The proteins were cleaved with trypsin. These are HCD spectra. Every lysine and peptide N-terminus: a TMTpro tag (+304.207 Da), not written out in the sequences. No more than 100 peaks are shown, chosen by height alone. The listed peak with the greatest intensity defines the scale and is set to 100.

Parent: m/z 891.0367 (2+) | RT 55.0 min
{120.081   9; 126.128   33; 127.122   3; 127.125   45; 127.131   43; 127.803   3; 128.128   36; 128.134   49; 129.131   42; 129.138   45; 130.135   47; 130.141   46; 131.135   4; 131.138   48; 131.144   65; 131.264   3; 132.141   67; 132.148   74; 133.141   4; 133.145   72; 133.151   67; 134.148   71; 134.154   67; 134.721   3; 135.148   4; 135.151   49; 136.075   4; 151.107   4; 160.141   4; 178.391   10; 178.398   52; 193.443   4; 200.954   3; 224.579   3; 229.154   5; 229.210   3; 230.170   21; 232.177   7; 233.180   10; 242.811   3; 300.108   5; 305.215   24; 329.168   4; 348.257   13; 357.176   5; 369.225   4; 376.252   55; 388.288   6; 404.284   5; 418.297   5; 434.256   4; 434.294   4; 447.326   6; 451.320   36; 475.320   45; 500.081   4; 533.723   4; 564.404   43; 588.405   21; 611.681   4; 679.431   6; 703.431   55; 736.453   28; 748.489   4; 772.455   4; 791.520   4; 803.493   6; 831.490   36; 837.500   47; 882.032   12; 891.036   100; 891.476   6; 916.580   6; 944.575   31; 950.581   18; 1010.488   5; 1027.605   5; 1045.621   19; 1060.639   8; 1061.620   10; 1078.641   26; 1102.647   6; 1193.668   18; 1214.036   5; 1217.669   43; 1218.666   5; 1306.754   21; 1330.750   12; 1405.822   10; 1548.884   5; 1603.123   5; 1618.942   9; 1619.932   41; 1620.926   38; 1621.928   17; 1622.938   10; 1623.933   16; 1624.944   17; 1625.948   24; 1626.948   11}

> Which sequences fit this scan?
AVLDQITGDLK, probability 0.99

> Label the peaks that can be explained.
451.320 y(1), 564.404 y(2), 679.431 y(3), 736.453 y(4), 837.500 y(5), 950.581 y(6), 1078.641 y(7), 1193.668 y(8), 1306.754 y(9), 1405.822 y(10), 376.252 b(1), 475.320 b(2), 588.405 b(3), 703.431 b(4), 831.490 b(5), 944.575 b(6), 1045.621 b(7), 1102.647 b(8), 1217.669 b(9), 1330.750 b(10), 434.294 y(1)-NH3, 1060.639 y(7)-H2O, 1061.620 y(7)-NH3, 1027.605 b(7)-H2O, 348.257 a(1), 447.326 a(2), 803.493 a(5), 916.580 a(6), 882.032 parent-H2O++, 891.036 parent++, 357.176 int. LDQ, 305.215 tag ion, 126.128 reporter, 127.122 reporter, 127.125 reporter, 127.131 reporter, 128.128 reporter, 128.134 reporter, 129.131 reporter, 129.138 reporter, 130.135 reporter, 130.141 reporter, 131.135 reporter, 131.138 reporter, 131.144 reporter, 132.141 reporter, 132.148 reporter, 133.141 reporter, 133.145 reporter, 133.151 reporter, 134.148 reporter, 134.154 reporter, 135.148 reporter, 135.151 reporter, 1218.666 b(9) isotope

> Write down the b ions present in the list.
b1, b2, b3, b4, b5, b6, b7, b8, b9 and b10.

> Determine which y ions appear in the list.
y1, y2, y3, y4, y5, y6, y7, y8, y9 and y10.

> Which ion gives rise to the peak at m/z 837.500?
You are looking at y(5) at m/z 837.500, which corresponds to the last 5 residues (TGDLK), charge 1+.

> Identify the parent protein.
Peptidyl-tRNA hydrolase 2 (PTH2, P34222), residues 196 to 206.